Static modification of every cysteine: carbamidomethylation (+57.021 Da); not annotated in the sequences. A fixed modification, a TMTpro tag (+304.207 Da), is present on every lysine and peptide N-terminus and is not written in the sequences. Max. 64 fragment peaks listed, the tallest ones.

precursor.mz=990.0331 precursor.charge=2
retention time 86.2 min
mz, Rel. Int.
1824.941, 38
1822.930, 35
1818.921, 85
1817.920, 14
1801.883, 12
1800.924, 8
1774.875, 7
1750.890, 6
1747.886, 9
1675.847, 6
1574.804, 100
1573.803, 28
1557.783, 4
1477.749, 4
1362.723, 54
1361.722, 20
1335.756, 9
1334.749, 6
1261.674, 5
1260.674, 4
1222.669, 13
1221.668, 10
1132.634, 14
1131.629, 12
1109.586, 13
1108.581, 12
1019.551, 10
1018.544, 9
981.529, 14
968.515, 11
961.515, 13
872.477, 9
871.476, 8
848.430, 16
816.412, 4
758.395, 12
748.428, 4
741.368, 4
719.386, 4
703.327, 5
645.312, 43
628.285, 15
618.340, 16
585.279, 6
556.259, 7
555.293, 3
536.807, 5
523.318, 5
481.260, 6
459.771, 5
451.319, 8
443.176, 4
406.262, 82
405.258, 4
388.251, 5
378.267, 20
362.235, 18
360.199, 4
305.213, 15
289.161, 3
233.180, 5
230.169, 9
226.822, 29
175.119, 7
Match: TPDTELFLLPGMANR
ID confidence: 99%
Mods: only the fixed ones
Mass error: -0.1 ppm
Bond coverage: 11 of 14
Precursor neutral mass: 1978.052 Da
Interpreted peaks: 175.119 y1 | 289.161 y2 | 360.199 y3 | 645.312 y6 | 758.395 y7 | 871.476 y8 | 1018.544 y9 | 1131.629 y10 | 1260.674 y11 | 1361.722 y12 | 1573.803 y14 | 406.262 b1 | 618.340 b3 | 719.386 b4 | 848.430 b5 | 961.515 b6 | 1108.581 b7 | 1221.668 b8 | 1334.749 b9 | 628.285 y6-NH3 | 741.368 y7-NH3 | 378.267 a1 | 443.176 int(PDTE) | 556.259 int(PDTEL) | 703.327 int(PDTELF) | 305.213 intact tag | 872.477 y8 M+1 | 1019.551 y9 M+1 | 1109.586 b7 M+1 | 1132.634 y10 M+1 | 1222.669 b8 M+1 | 1261.674 y11 M+1 | 1335.756 b9 M+1

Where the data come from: The proteins underwent trypsin digestion. Recorded on Orbitrap Fusion Lumos.